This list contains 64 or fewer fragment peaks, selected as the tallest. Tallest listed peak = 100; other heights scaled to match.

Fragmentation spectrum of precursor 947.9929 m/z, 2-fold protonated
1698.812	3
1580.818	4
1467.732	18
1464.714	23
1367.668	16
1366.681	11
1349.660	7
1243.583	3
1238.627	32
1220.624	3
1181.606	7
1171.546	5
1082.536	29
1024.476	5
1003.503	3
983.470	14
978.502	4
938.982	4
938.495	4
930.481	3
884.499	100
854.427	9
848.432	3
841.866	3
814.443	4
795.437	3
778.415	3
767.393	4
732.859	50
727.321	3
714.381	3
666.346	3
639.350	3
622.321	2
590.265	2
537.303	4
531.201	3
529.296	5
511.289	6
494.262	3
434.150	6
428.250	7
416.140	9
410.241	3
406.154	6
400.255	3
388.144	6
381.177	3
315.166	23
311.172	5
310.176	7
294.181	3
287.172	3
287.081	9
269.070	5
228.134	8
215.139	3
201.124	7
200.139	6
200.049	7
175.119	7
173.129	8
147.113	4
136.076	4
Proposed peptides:
1) SLNLTQGVVESTENIYK (confidence 99%)
PTMs: none | Molecular formula: C82H135N21O30 | Error: +1.5 ppm | Matched intensity: 45% | Bond coverage: 14 of 16 | Protein match: Pyridoxal-dependent decarboxylase domain-containing protein 1 (Dmel\CG1486, Q9VRG8) | Location: 723-739 | Organism: Drosophila melanogaster | Measured neutral mass: 1893.971 Da | Residues whose order the peaks leave open: S1-L2, N14-I15
Identified fragments: y11 1238.627, y9 1082.536, b3 315.166, y13 1467.732, y8 983.470, y12 1366.681, y7 854.427, a2 173.129, internal LN 228.134, y2 310.176, y12-NH3 1349.660, b4 428.250, y10 1181.606, b2 201.124, b5-H2O 511.289, internal LN-CO 200.139, b5 529.296, y1 147.113, y4 537.303, immonium Y 136.076, y6 767.393, y14 1580.818, prec-H2O++ 938.982, b6-H2O 639.350, a4 400.255, b7 714.381, y11-H2O 1220.624, internal LT 215.139, y5 666.346, b8-H2O 795.437, b4-H2O 410.241, a3 287.172

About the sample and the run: The sample was sourced from Drosophila melanogaster. Recorded for this sample: strain: S2R+; material: cells; genotype: control knockdown (lacZ dsRNA). The proteins had been digested by trypsin. MS2 spectra: HCD, acquired on Q Exactive Plus.